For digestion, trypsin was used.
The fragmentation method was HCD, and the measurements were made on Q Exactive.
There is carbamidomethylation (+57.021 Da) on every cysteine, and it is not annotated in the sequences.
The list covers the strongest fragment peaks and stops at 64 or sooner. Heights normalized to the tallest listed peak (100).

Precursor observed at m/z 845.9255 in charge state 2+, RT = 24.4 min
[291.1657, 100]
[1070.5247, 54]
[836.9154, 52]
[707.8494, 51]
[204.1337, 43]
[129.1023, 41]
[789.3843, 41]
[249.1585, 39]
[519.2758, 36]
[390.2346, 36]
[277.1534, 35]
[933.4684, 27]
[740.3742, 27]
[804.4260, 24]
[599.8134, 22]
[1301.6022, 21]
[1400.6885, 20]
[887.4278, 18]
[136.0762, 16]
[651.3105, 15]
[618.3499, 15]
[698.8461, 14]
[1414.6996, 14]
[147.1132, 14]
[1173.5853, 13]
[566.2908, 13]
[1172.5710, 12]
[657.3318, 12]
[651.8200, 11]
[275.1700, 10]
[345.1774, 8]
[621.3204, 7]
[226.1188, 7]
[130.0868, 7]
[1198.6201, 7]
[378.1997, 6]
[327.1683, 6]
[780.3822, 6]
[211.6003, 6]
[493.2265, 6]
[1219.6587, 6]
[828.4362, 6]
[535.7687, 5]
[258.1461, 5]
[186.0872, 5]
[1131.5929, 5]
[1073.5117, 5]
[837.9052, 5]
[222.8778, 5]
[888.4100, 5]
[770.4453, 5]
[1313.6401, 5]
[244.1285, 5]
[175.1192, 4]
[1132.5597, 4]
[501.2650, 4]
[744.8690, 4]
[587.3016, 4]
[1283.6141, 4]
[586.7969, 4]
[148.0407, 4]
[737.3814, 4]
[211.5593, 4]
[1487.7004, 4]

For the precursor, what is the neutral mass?
1689.836 Da, from (m/z − 1.00728) × 2.

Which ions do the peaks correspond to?
y1-H2O at 129.1023 | y1-NH3 at 130.0868 | immonium Y at 136.0762 | y1 at 147.1132 | y2 at 204.1337 | int(DK) at 244.1285 | a2 at 249.1585 | b2 at 277.1534 | y3 at 291.1657 | int(TDK-H2O) at 327.1683 | int(TDK) at 345.1774 | b3 at 378.1997 | y4 at 390.2346 | b4 at 493.2265 | y5-H2O at 501.2650 | y5 at 519.2758 | y9^2 at 535.7687 | b9^2 at 586.7969 | b9^2 isotope at 587.3016 | y10^2 at 599.8134 | y6 at 618.3499 | b5 at 621.3204 | b10^2 at 651.3105 | y11^2 at 657.3318 | y12-H2O^2 at 698.8461 | y12^2 at 707.8494 | b6-H2O at 740.3742 | y13-H2O^2 at 780.3822 | y13^2 at 789.3843 | y7 at 804.4260 | p-H2O^2 at 836.9154 | b7 at 887.4278 | y8 at 933.4684 | y9 at 1070.5247 | b8 at 1073.5117 | b9 at 1172.5710 | y10 at 1198.6201 | b10-H2O at 1283.6141 | b10 at 1301.6022 | y11 at 1313.6401 | b11 at 1400.6885 | y12 at 1414.6996 | b12 at 1487.7004

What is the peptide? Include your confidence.
LYTDKHEWVEVSGK
Est. probability: 99%

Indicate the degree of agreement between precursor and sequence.
+0.1 ppm, based on a calculated m/z of 845.9254.